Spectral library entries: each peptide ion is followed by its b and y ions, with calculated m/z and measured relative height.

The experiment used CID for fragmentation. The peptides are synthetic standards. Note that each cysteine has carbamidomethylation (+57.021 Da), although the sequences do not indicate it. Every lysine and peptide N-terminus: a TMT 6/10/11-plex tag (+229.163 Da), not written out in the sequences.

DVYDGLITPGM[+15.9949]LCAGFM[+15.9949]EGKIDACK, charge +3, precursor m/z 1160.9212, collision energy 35
345.197 <1> b1+
444.266 <1> b2+
607.344 <10> y3+
625.371 <3> y7++
722.370 <19> y4+
779.377 <2> b5+
835.455 <1> y5+
865.455 <1> y11++
892.461 <4> b6+
980.988 <2> y13++
1005.545 <9> b7+
1037.530 <1> y14++
1106.593 <11> b8+
1111.048 <9> y15++
1139.559 <100> y16++
1188.085 <10> y17++
1238.609 <6> y18++
1249.734 <2> y7+
1380.204 <18> y21++
1407.703 <2> b11+
1437.710 <8> b22++
1519.249 <3> y23++
1520.787 <2> b12+
1525.812 <1> y9+
1568.783 <1> y24++

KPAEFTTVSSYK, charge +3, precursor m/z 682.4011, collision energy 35
294.218 <4> b1++
376.276 <19> y1+
378.263 <2> b3++
442.784 <20> b4++
516.318 <23> b5++
539.339 <34> y2+
566.842 <42> b6++
581.321 <1> y8++
587.428 <13> b1+
617.366 <88> b7++
626.371 <39> y3+
645.843 <6> y9++
666.900 <66> b8++
710.416 <53> b9++
713.403 <100> y4+
753.932 <14> b10++
812.472 <24> y5+
835.464 <4> b11++
884.561 <2> b4+
913.519 <16> y6+
1014.567 <9> y7+
1031.629 <3> b5+
1132.677 <2> b6+
1161.635 <5> y8+
1233.724 <2> b7+
1458.768 <3> y11+

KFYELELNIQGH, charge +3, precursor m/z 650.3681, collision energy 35
213.098 <13> y2+
294.218 <1> b1++
341.157 <4> y3+
367.752 <3> b2++
449.284 <3> b3++
454.241 <3> y4+
513.805 <15> b4++
568.284 <3> y5+
570.347 <8> b5++
587.428 <3> b1+
634.868 <18> b6++
681.368 <4> y6+
691.410 <28> b7++
734.497 <11> b2+
748.432 <100> b8++
804.974 <79> b9++
810.410 <3> y7+
869.003 <73> b10++
897.560 <80> b3+
923.495 <4> y8+
1026.602 <3> b4+
1139.687 <3> b5+
1268.729 <4> b6+
1381.813 <3> b7+

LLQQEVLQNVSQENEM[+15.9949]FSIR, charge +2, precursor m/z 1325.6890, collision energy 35
456.338 <20> b2+
584.397 <30> b3+
712.456 <30> b4+
841.498 <80> b5+
912.424 <30> y7+
940.567 <100> b6+
1041.467 <10> y8+
1053.651 <80> b7+
1181.709 <70> b8+
1256.558 <50> y10+
1295.752 <70> b9+
1355.626 <10> y11+
1394.820 <70> b10+
1469.669 <30> y12+
1481.853 <20> b11+
1597.728 <20> y13+
1609.911 <10> b12+
1710.812 <30> y14+
1738.954 <20> b13+
1809.880 <10> y15+
1982.039 <10> b15+

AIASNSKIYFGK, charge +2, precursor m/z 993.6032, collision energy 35
301.207 <18> b1+
376.276 <14> y1+
414.291 <28> b2+
433.297 <33> y2+
485.328 <23> b3+
565.850 <10> b7++
572.361 <16> b4+
580.366 <43> y3+
607.389 <4> y6++
622.392 <13> b8++
650.905 <15> y7++
686.403 <21> b5+
703.924 <25> b9++
707.927 <18> y8++
743.429 <100> y4+
751.443 <32> y9++
773.435 <10> b6+
777.458 <21> b10++
786.961 <39> y10++
805.969 <11> b11++
843.503 <72> y11++
856.513 <49> y5+
1130.693 <58> b7+
1213.771 <18> y6+
1243.777 <61> b8+
1300.803 <30> y7+
1406.841 <43> b9+
1414.846 <21> y8+
1501.878 <44> y9+
1553.909 <28> b10+
1572.915 <50> y10+
1610.931 <11> b11+
1685.999 <19> y11+

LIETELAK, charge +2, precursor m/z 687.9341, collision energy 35
343.254 <68> b1+
376.276 <50> y1+
447.313 <48> y2+
456.338 <50> b2+
560.397 <62> y3+
585.381 <79> b3+
689.440 <6> y4+
790.487 <82> y5+
815.471 <64> b5+
919.530 <81> y6+
928.555 <47> b6+
999.592 <47> b7+
1032.614 <100> y7+